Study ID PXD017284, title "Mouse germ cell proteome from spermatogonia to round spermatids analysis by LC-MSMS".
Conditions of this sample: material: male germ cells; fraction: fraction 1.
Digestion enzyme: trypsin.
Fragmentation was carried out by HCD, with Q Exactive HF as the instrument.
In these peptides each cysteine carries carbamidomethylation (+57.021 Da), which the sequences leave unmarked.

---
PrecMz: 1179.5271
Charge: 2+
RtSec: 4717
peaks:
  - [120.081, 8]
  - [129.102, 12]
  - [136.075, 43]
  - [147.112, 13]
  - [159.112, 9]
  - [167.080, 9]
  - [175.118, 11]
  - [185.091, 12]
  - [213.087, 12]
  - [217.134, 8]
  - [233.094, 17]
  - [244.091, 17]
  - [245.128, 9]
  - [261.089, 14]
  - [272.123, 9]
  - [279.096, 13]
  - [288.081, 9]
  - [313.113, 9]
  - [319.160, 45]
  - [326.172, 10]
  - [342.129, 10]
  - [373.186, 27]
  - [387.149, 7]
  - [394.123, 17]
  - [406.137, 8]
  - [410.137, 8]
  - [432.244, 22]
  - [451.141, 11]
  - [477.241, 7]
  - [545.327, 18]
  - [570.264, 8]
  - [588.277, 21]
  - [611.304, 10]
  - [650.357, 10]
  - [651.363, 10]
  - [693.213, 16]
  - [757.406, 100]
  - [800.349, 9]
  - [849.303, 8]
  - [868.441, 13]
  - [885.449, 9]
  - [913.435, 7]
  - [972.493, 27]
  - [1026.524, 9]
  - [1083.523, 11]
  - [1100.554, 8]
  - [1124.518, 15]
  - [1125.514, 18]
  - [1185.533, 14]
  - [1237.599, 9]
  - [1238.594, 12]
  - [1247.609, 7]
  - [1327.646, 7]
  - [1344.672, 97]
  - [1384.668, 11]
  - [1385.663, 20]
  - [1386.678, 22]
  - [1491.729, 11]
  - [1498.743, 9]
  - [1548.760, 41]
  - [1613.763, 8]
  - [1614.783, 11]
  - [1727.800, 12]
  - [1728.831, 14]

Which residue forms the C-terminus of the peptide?
That is lysine (K).

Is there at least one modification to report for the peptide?
Nope.

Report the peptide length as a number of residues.
Peptide length = 21 residues.

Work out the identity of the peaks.
y1 +K at 147.112, y3 +GD at 319.160, y4 +I at 432.244, y5 +L at 545.327, y7 +PD at 757.406, y9 +SQ at 972.493, y10 +Q at 1100.554, y11 +F at 1247.609, y12 +P at 1344.672, y13 +F at 1491.729, y14 +G at 1548.760, b2 +EM at 261.089, y1-H2O at 129.102, y8-NH3 at 868.441, y10-NH3 at 1083.523, y12-NH3 at 1327.646, b3-H2O at 406.137, b6-H2O at 693.213, b8-H2O at 849.303, a2 at 233.094, int(PD-CO) at 185.091, int(PD) at 213.087, int(FP-CO) at 217.134, int(FP) at 245.128, int(DGV) at 272.123, int(YD) at 279.096, int(DDG) at 288.081, int(PFQ) at 373.186, int(DDGV) at 387.149, int(YDD) at 394.123, int(MYD) at 410.137, int(YDDG) at 451.141, int(PFQSQ) at 588.277, int(PDLIGD) at 611.304, imm F at 120.081, imm Y at 136.075

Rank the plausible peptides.
EMYDDGVGFPFQSQPDLIGDK (near certain)

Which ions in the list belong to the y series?
y1, y3, y4, y5, y7, y9, y10, y11, y12, y13 and y14.